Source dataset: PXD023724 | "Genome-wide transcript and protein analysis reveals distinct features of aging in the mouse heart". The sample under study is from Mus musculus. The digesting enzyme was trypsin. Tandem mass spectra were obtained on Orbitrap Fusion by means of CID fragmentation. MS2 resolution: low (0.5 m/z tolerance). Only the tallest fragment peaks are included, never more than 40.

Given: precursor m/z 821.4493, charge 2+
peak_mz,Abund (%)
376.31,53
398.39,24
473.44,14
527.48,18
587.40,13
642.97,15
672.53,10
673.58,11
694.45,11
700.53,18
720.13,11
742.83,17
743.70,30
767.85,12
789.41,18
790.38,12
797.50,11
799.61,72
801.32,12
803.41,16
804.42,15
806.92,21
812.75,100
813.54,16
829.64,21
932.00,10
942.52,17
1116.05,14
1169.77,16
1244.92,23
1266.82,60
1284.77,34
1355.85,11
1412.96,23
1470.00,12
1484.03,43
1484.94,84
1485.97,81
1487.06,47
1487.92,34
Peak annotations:
y1	376.31
b2	473.44
y2	527.48
b3	587.40
a4	672.53
b4	700.53
prec-H2O++	812.75
y5	829.64
y6	942.52
y8	1169.77
b9	1266.82
y9	1355.85
Ranked matches:
1. (+229.16)-GWNILTNSEK(+229.16), carrying a sodium ion in place of a proton (+21.982 Da) at an undetermined site [0.90]
Observed mass: 1640.884 Da